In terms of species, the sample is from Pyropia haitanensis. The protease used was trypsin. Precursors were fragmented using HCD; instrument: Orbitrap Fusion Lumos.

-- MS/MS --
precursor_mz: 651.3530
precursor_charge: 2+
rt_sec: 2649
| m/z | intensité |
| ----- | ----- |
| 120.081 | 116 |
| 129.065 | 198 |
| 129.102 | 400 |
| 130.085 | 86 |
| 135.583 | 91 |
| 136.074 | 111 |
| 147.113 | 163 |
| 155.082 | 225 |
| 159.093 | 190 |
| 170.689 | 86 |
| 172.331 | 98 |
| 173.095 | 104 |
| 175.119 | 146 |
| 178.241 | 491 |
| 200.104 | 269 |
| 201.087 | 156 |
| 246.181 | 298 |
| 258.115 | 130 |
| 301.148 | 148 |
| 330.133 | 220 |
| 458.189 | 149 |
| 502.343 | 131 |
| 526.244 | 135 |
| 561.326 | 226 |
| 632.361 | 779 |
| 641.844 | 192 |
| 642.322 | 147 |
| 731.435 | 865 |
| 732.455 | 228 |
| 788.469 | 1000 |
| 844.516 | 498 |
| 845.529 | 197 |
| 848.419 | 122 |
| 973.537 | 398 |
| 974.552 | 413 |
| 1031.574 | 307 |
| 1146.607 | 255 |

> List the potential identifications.
1. AGAEELVASLDVK: 0.99

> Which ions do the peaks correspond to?
b2 = 129.07 | y1-H2O = 129.10 | y1-NH3 = 130.09 | y1 = 147.11 | b3 = 200.10 | int. AE = 201.09 | y2 = 246.18 | b5 = 458.19 | y5 = 561.33 | y6 = 632.36 | y7 = 731.44 | y8 = 844.52

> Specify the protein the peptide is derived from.
Uncharacterized protein (I4F81_002435, A0ACC3BQ26, Pyropia yezoensis), residues 282 to 294.

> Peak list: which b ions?
b2, b3 and b5.

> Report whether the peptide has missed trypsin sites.
There are none.

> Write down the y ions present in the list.
y1, y2, y5, y6, y7 and y8.